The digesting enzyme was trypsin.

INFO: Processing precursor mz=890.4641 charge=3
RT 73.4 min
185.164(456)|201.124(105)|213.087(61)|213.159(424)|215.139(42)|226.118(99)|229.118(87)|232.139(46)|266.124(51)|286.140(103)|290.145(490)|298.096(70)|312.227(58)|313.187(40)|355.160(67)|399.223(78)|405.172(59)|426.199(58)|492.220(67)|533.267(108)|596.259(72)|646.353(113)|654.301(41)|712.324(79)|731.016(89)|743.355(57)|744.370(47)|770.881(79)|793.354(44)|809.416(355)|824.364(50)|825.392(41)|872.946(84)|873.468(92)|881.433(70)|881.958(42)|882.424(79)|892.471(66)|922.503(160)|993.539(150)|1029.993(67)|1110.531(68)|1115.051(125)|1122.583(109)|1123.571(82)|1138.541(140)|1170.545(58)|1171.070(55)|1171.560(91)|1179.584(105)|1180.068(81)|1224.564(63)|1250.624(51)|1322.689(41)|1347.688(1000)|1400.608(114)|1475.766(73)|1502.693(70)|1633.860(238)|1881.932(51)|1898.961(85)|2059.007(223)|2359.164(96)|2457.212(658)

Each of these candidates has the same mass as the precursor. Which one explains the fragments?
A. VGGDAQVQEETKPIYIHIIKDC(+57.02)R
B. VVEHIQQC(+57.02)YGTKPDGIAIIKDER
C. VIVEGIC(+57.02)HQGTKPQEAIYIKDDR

It is C, VIVEGIC(+57.02)HQGTKPQEAIYIKDDR. Series b and y, matched ions: 0 for A, 1 for B and 21 for C.

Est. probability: 0.99
Fragment assignments:
185.164,a2
201.124,int(VE-CO)
213.159,b2
226.118,int(PQ)
229.118,int(VE)
266.124,int(HQ)
286.140,int(VEG)
290.145,y2
298.096,int(C(+57.02)H)
312.227,b3
355.160,int(PQE)
399.223,int(IVEG)
405.172,y3
426.199,int(PQEA)
533.267,y4
646.353,y5
809.416,y6
872.946,y15-NH3²⁺
922.503,y7
993.539,y8
1029.993,y17²⁺
1115.051,y19²⁺
1122.583,y9
1171.070,y20-NH3²⁺
1179.584,y20²⁺
1250.624,y10
1322.689,b12
1347.688,y11
1475.766,y12
1633.860,y14
1881.932,y16-NH3
1898.961,y16
2059.007,y17
2457.212,y21